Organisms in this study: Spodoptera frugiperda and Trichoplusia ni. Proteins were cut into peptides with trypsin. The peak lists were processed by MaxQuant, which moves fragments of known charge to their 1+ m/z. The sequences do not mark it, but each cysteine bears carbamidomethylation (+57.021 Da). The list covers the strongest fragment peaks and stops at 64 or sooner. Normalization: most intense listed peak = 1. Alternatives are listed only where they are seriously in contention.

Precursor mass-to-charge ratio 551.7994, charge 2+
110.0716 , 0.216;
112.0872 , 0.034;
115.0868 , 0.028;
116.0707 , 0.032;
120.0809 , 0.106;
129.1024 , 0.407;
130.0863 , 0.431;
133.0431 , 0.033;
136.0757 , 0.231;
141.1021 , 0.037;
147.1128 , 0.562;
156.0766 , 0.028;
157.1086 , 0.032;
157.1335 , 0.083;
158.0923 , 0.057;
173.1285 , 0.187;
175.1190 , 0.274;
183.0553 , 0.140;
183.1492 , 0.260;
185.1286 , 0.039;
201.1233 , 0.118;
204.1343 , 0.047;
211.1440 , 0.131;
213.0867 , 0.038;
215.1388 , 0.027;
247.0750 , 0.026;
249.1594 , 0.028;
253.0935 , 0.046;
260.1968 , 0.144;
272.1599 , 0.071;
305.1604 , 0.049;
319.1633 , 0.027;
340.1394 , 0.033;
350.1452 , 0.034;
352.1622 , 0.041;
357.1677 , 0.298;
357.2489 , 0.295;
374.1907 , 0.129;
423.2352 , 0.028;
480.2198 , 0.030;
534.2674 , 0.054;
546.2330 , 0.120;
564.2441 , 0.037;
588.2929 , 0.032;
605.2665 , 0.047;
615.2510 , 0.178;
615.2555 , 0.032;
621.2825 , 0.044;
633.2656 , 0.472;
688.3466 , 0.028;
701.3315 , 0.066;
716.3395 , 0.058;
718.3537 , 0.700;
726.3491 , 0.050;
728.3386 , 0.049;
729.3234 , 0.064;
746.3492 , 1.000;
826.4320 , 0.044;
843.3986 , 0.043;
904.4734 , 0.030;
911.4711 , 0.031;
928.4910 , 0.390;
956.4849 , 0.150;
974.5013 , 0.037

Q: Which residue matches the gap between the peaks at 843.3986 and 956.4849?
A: Delta = 113.0863; match: leucine or isoleucine (L/I) (residue mass 113.0841).

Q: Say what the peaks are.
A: [(147.1128, "y1 +K"), (260.1968, "y2 +L"), (357.2489, "y3 +P"), (546.2330, "b4"), (633.2656, "b5 +S"), (746.3492, "b6 +L"), (843.3986, "b7 +P"), (956.4849, "b8 +L"), (129.1024, "y1-H2O"), (130.0863, "y1-NH3"), (615.2555, "b5-H2O"), (728.3386, "b6-H2O"), (729.3234, "b6-NH3"), (605.2665, "a5"), (718.3537, "a6"), (928.4910, "a8"), (173.1285, "int(SL-CO)"), (183.1492, "int(LP-CO)"), (201.1233, "int(SL)"), (211.1440, "int(LP)"), (112.0872, "immonium R-NH3")]

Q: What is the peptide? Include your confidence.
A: REMESLPLK [99%]

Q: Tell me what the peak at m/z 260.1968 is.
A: The ion y2 gives the peak at m/z 260.1968; it corresponds to the last 2 residues (LK), charge 1+.

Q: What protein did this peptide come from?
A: Interferon-inducible double-stranded RNA-dependent protein kinase activator A homolog isoform X1 (LOC118269071, A0A0K0K6V6, Spodoptera frugiperda), residues 72 to 80 (not unique: other genes encoding it, 5).

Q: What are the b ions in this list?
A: b4, b5, b6, b7 and b8.